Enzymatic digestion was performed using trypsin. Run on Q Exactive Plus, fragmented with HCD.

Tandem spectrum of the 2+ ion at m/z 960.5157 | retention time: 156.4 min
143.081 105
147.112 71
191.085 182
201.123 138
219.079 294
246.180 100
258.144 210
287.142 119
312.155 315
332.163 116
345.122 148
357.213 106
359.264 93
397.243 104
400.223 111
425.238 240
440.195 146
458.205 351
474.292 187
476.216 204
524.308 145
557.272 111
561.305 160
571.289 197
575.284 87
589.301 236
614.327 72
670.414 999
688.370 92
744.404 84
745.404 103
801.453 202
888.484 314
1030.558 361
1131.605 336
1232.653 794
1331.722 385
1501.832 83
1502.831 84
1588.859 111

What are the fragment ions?
147.112 y1 +K
246.180 y2 +V
359.264 y3 +I
474.292 y4 +D
670.414 y6 +PV
801.453 y7 +M
888.484 y8 +S
1030.558 y10 +AA
1131.605 y11 +T
1232.653 y12 +T
1331.722 y13 +V
1501.832 y15 +GL
1588.859 y16 +S
219.079 b2 +SM
332.163 b3 +I
476.216 b5 +SG
589.301 b6 +L
688.370 b7 +V
458.205 b5-H2O
571.289 b6-H2O
191.085 a2
561.305 a6
143.081 AA internal
201.123 IS internal
258.144 ISG internal
312.155 PVD internal
357.213 SGLV internal
425.238 PVDI internal
524.308 PVDIV internal
1502.831 y15 iso1

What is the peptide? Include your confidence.
SMISGLVTTAASMPVDIVK
Confidence in the match: 99%
Other contenders: -

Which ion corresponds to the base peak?
m/z 670.414 represents y6, namely the last 6 residues (PVDIVK), charge 1+.

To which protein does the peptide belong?
Mitochondrial 2-oxoglutarate/malate carrier protein (Slc25a11, Q9CR62), residues 226 to 244.

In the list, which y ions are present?
y1, y2, y3, y4, y6, y7, y8, y10, y11, y12, y13, y15 and y16.